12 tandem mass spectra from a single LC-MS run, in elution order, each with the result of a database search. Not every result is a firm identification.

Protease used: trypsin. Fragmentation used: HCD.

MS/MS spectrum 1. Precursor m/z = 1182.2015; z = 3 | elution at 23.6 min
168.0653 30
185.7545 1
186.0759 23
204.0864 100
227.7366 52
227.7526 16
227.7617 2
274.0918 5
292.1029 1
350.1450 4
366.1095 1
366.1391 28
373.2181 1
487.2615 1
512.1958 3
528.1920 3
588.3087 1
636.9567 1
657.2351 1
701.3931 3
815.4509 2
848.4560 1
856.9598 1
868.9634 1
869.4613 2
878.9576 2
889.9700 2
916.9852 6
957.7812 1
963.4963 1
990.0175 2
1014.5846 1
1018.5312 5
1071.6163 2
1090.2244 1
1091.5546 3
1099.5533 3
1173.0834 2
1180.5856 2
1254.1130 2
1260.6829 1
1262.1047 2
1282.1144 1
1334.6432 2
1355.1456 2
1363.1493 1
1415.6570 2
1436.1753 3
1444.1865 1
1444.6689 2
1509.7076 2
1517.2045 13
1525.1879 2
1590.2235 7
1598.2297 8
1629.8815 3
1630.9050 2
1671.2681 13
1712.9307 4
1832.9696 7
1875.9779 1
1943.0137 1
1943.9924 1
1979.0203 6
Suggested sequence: GKANSTGTLVITNPTR with an N-glycan of about 1915 Da, composition not settled, strong
Interpreted peaks:
y3 373.2181
y4 487.2615
y5 588.3087
y6 701.3931
y9 1014.5846
y10 1071.6163
HexNAc-2H2O 168.0653
HexNAc-H2O 186.0759
HexNAc 204.0864
HexHexNAc 366.1391
HexHexNAcFuc 512.1958
Hex2HexNAc 528.1920
Y0^2 815.4509
Y1^2 916.9852
Y1+Fuc^2 990.0175
Y2^2 1018.5312
Y2+Fuc^2 1091.5546
Y3^2 1099.5533
Y4^2 1180.5856
Y0 1629.8815
Y1 1832.9696
Y1+Fuc 1979.0203

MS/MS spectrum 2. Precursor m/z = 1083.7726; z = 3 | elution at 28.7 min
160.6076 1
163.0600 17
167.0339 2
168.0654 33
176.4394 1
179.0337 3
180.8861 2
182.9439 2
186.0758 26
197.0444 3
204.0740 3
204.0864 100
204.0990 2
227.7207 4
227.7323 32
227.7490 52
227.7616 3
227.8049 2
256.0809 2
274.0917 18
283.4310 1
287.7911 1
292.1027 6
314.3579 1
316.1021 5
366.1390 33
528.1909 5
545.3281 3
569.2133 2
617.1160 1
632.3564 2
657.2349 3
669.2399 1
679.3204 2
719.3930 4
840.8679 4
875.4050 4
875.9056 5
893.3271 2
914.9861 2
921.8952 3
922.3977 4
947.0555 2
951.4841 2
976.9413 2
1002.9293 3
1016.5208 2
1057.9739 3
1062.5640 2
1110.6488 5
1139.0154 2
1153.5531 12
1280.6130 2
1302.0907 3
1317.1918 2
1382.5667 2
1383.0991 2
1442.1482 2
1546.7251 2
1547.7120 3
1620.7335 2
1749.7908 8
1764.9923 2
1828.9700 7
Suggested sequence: GNYSC[+57.0215]FVSSPSITK with an N-glycan of about 1703 Da, composition not settled, strong
Interpreted peaks:
y5 545.3281
y6 632.3564
y7 719.3930
y12-18^2 679.3204
HexNAc-2H2O 168.0654
HexNAc-H2O 186.0758
HexNAc 204.0864
HexHexNAc 366.1390
Hex2HexNAc 528.1909
Y1^2 875.4050
Y2^2 976.9413
Y3^2 1057.9739
Y4^2 1139.0154
Y0 1546.7251
Y1 1749.7908
Y1^2+i 875.9056

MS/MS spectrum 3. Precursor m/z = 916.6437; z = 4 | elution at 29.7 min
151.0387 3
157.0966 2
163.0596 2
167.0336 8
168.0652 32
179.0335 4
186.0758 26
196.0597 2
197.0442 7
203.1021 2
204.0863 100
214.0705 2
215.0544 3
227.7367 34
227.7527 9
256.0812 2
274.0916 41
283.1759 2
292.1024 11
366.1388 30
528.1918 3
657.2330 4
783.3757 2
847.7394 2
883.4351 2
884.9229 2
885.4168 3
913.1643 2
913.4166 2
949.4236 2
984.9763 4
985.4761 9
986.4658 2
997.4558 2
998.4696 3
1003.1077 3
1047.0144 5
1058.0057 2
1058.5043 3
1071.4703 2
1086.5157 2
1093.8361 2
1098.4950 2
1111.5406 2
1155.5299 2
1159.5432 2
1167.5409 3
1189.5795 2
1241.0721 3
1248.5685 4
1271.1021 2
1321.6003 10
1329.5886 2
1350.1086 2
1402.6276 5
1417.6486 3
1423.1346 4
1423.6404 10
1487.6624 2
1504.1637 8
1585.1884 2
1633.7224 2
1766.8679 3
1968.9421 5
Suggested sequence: ISPGKN[+1897.6821]ATGMEVGWYR, strong
Intensity explained: 63% | Cleavages seen: 4 of 15
Interpreted peaks:
y8 997.4558
y9 1098.4950
y14^2 783.3757
b11 1086.5157
HexNAc-2H2O 168.0652
HexNAc-H2O 186.0758
HexNAc 204.0863
NeuAc-H2O 274.0916
NeuAc 292.1024
HexHexNAc 366.1388
Hex2HexNAc 528.1918
HexHexNAcNeuAc 657.2330
Y0^2 883.4351
Y1^2 984.9763
Y1+Fuc^2 1058.0057
Y2+Fuc^2 1159.5432
Y3^2 1167.5409
Y4^2 1248.5685
Y5^2 1329.5886
Y1 1968.9421
int VG 157.0966
int PGK 283.1759
Y1^2+i 985.4761
Y1+Fuc^2+i 1058.5043

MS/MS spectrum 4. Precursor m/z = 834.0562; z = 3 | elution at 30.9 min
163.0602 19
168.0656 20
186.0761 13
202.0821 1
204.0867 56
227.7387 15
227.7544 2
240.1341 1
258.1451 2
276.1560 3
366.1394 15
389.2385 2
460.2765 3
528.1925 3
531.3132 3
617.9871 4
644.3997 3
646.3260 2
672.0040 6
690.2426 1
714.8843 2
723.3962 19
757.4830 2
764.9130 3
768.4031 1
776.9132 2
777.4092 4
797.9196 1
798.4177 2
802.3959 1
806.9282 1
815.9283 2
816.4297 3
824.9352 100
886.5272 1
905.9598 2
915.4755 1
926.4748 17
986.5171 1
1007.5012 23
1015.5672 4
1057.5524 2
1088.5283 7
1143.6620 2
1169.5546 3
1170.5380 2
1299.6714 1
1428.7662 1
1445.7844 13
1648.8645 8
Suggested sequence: N[+1054.3700]STKEEILAALEK, strong
Intensity explained: 83% | Cleavages seen: 11 of 12
Interpreted peaks:
y2 276.1560
y3 389.2385
y4 460.2765
y5 531.3132
y6 644.3997
y7 757.4830
y8 886.5272
y9 1015.5672
y10 1143.6620
b2 202.0821
b7 802.3959
b8 915.4755
b9 986.5171
b10 1057.5524
b12 1299.6714
y2-18 258.1451
HexNAc-2H2O 168.0656
HexNAc-H2O 186.0761
HexNAc 204.0867
HexHexNAc 366.1394
Hex2HexNAc 528.1925
Y2^3 617.9871
Y3^3 672.0040
Y0^2 723.3962
Y1^2 824.9352
Y2^2 926.4748
Y3^2 1007.5012
Y4^2 1088.5283
Y5^2 1169.5546
Y0 1445.7844
Y1 1648.8645

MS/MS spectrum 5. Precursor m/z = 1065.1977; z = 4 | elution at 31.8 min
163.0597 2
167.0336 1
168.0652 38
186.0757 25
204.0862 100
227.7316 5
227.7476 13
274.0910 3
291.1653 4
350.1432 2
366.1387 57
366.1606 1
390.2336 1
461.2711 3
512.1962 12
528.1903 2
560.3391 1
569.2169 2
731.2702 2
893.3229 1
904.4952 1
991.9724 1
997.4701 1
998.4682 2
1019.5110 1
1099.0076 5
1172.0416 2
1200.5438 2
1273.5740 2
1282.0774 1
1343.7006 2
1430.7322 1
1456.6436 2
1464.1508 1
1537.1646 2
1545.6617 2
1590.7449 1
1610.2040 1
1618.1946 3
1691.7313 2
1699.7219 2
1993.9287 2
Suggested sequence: TNSTC[+57.0215]SPNLDAC[+57.0215]LVAVSGK with an N-glycan of about 2264 Da, composition not settled, strong
Interpreted peaks:
y3 291.1653
y4 390.2336
y5 461.2711
y6 560.3391
y9 904.4952
y10 1019.5110
y13 1343.7006
y14 1430.7322
y15 1590.7449
b7-17 731.2702
HexNAc-2H2O 168.0652
HexNAc-H2O 186.0757
HexNAc 204.0862
HexHexNAc 366.1387
HexHexNAcFuc 512.1962
Hex2HexNAc 528.1903
Y0^2 997.4701
Y1^2 1099.0076
Y1+Fuc^2 1172.0416
Y2^2 1200.5438
Y2+Fuc^2 1273.5740
Y0 1993.9287

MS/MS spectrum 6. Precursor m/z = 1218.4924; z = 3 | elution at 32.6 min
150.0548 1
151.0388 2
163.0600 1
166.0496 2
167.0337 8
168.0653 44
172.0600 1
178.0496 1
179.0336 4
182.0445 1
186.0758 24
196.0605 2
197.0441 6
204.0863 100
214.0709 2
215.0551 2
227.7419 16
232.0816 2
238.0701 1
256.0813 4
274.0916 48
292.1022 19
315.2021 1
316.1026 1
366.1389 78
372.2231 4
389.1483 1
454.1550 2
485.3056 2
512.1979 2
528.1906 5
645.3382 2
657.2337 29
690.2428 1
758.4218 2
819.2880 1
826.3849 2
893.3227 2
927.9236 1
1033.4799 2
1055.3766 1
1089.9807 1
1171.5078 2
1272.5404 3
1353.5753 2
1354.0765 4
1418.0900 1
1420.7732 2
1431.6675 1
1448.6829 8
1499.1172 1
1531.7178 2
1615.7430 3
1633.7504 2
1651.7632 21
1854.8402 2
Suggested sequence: NSTLC[+57.0215]DLC[+57.0215]IGPAK plus an N-glycan near 2205 Da; its composition is open, strong
Interpreted peaks:
y3 315.2021
y4 372.2231
y5 485.3056
y6 645.3382
y7 758.4218
y9 1033.4799
HexNAc-2H2O 168.0653
HexNAc-H2O 186.0758
HexNAc 204.0863
NeuAc-H2O 274.0916
NeuAc 292.1022
HexHexNAc 366.1389
Hex2HexNAc 528.1906
HexHexNAcNeuAc 657.2337
Y1^2 826.3849
Y2^2 927.9236
Y4^2 1089.9807
Y0 1448.6829
Y1 1651.7632
Y2 1854.8402
int LC[+57.0215]D 389.1483

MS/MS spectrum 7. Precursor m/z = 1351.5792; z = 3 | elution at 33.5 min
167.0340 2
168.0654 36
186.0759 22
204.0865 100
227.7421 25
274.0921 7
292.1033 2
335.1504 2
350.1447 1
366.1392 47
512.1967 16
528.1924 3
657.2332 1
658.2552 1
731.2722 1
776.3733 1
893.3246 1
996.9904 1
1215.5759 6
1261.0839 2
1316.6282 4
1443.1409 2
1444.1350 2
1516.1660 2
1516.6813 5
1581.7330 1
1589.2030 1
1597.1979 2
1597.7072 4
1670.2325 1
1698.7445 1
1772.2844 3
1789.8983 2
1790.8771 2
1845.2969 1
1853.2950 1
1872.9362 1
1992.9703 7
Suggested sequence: FLN[+2262.8143]VTPNVEVNVEC[+57.0215]R, strong
Intensity explained: 81% | Cleavages seen: 4 of 14
Interpreted peaks:
y2 335.1504
y6 776.3733
y10 1215.5759
y11 1316.6282
HexNAc-2H2O 168.0654
HexNAc-H2O 186.0759
HexNAc 204.0865
NeuAc-H2O 274.0921
NeuAc 292.1033
HexHexNAc 366.1392
HexHexNAcFuc 512.1967
Hex2HexNAc 528.1924
HexHexNAcNeuAc 657.2332
Y1^2 996.9904
Y0 1789.8983
Y1 1992.9703

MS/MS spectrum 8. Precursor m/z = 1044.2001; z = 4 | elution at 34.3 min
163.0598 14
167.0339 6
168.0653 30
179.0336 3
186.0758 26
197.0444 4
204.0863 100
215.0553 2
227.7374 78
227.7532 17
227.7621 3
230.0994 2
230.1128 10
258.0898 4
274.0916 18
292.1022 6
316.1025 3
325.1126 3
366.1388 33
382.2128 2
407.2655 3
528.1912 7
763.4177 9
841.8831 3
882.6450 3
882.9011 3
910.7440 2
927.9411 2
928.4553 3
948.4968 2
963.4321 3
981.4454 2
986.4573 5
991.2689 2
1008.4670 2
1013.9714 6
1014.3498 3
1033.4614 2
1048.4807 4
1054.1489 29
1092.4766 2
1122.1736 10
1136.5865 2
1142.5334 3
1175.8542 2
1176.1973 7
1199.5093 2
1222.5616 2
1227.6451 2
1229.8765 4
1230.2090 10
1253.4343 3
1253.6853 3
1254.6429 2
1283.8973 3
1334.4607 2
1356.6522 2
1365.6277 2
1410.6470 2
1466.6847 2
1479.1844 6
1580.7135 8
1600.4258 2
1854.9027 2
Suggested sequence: TQLGNC[+57.0215]SGIGDPTHYGYSTGQPC[+57.0215]VFIK, glycosylated (about 1216 Da of glycan, composition uncertain), strong
Interpreted peaks:
y3 407.2655
y6 763.4177
y6^2 382.2128
y8 948.4968
y10 1136.5865
y12 1356.6522
y16 1854.9027
y16^2 927.9411
y18^2 1013.9714
y21^2 1142.5334
y22^2 1222.5616
b2 230.1128
HexNAc-2H2O 168.0653
HexNAc-H2O 186.0758
HexNAc 204.0863
HexHexNAc 366.1388
Hex2HexNAc 528.1912
Y0^3 986.4573
Y1^3 1054.1489
Y3^3 1175.8542
Y4^3 1229.8765
Y5^3 1283.8973
Y0^2 1479.1844
Y1^2 1580.7135
int PC[+57.0215] 258.0898
Y3^3+i 1176.1973
Y4^3+i 1230.2090

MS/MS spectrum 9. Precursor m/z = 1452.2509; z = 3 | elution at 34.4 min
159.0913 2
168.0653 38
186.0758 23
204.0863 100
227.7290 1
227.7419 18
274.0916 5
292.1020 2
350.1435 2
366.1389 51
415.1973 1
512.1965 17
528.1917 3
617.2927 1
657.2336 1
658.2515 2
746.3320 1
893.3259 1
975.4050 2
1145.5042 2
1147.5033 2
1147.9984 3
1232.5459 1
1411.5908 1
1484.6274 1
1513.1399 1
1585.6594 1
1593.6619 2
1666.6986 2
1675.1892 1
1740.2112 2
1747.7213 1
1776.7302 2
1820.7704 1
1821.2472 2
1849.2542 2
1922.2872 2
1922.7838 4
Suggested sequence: not identified

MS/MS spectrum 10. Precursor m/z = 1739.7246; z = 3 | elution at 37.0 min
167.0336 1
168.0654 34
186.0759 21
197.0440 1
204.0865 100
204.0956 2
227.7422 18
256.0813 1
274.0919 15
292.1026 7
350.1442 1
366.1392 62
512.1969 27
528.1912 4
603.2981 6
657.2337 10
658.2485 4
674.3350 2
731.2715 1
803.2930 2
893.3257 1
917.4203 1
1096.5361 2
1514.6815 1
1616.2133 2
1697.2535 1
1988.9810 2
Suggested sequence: none found

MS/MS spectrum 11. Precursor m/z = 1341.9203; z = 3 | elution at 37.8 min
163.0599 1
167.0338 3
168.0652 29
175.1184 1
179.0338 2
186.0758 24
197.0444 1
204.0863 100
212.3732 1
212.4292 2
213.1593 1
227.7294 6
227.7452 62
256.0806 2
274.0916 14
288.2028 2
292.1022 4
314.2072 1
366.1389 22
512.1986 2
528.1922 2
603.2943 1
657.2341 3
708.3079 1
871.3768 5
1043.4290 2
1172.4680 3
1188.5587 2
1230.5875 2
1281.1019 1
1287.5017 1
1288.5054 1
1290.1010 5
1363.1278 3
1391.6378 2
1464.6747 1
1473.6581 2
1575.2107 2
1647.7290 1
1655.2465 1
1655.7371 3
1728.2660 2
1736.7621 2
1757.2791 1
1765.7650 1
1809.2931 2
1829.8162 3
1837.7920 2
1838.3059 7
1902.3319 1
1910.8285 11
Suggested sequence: VLTLANFTTKDEGDYMC[+57.0215]ELR plus an N-glycan near 1648 Da; its composition is open, strong
Interpreted peaks:
y1 175.1184
y2 288.2028
y5 708.3079
y6 871.3768
y8 1043.4290
y9 1172.4680
y10 1287.5017
b2 213.1593
b3 314.2072
HexNAc-2H2O 168.0652
HexNAc-H2O 186.0758
HexNAc 204.0863
HexHexNAc 366.1389
HexHexNAcFuc 512.1986
Hex2HexNAc 528.1922
Y0^2 1188.5587
Y1^2 1290.1010
Y1+Fuc^2 1363.1278
Y2^2 1391.6378
Y2+Fuc^2 1464.6747
y10+i 1288.5054

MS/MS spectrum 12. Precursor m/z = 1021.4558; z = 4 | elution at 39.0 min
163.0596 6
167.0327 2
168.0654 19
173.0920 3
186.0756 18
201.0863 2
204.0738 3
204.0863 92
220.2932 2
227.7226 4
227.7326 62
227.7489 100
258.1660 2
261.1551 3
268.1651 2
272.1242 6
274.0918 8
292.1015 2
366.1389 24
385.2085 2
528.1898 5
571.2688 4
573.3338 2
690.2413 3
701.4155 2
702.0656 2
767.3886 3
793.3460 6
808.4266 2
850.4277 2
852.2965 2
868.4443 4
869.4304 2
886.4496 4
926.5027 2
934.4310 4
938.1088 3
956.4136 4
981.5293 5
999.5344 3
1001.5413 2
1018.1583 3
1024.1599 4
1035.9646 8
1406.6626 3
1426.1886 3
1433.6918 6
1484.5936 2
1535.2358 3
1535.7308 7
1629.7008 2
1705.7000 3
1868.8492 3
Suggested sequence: AEALGETLTLPGLVSADNGTYTC[+57.0215]EAANK, glycosylated (about 1216 Da of glycan, composition uncertain), strong
Interpreted peaks:
y2 261.1551
y7 793.3460
y8 956.4136
y18^2 934.4310
b2 201.0863
b3 272.1242
b4 385.2085
b6 571.2688
b9 886.4496
b10 999.5344
y14-17 1484.5936
b8-18 767.3886
b9-18 868.4443
b10-18 981.5293
a2 173.0920
HexNAc-2H2O 168.0654
HexNAc-H2O 186.0756
HexNAc 204.0863
HexHexNAc 366.1389
Hex2HexNAc 528.1898
Y0^2 1433.6918
Y1^2 1535.2358
int LPG 268.1651
Y1^2+i 1535.7308